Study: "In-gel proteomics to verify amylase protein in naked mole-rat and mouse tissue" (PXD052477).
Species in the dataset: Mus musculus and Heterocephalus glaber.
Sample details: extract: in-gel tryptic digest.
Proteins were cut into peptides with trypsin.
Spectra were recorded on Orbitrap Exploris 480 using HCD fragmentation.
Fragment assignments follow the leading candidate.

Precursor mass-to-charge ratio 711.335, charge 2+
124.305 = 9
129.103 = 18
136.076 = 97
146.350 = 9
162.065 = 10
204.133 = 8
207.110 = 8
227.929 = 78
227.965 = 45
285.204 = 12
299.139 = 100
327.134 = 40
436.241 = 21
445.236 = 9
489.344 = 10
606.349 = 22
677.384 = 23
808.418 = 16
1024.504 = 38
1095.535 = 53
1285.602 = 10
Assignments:
436.241 y4
606.349 y6
677.384 y7
808.418 y8
1024.504 y10
1095.535 y11
327.134 b2
129.103 y1-H2O
299.139 a2
136.076 immonium Y
What it could be: {"YYASEMAGLTTSK": 0.99}
Chemical formula: C62H96N14O22S
Intensity explained: 67%
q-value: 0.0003